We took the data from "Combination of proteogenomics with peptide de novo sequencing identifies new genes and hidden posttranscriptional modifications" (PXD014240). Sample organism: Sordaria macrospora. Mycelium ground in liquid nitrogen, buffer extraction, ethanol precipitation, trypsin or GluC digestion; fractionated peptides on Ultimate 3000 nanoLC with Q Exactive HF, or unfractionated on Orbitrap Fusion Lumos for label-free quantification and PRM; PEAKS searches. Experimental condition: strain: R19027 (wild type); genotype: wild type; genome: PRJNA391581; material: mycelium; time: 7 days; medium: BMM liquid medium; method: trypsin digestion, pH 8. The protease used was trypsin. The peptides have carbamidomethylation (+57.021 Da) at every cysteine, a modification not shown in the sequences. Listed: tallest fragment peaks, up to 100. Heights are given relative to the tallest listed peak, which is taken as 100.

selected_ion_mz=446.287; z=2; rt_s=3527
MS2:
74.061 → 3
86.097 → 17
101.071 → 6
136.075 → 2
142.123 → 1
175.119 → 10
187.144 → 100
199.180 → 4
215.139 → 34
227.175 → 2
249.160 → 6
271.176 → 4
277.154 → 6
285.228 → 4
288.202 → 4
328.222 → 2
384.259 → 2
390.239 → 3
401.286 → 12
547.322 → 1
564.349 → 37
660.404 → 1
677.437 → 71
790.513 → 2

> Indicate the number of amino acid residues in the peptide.
Number of residues: 7.

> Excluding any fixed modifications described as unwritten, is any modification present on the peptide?
Modifications to report: none.

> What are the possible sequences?
TLLYLIR (confidence 99%)

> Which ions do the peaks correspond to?
187.14 -> a(2) | 677.44 -> y(5) | 564.35 -> y(4) | 215.14 -> b(2) | 86.10 -> imm. L/I | 401.29 -> y(3) | 175.12 -> y(1) | 277.15 -> int(LY) | 249.16 -> int(LY-CO) | 288.20 -> y(2) | 271.18 -> y(2)-NH3 | 199.18 -> int(LL-CO) | 74.06 -> a(1) | 390.24 -> int(LLY) | 384.26 -> y(3)-NH3 | 790.51 -> y(6) | 227.18 -> int(LL) | 328.22 -> b(3) | 136.08 -> imm. Y | 660.40 -> y(5)-NH3 | 547.32 -> y(4)-NH3

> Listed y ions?
y1, y2, y3, y4, y5 and y6.

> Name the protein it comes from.
Uncharacterized protein (SMACR_05521, A0A8S8ZW50), residues 328 to 334.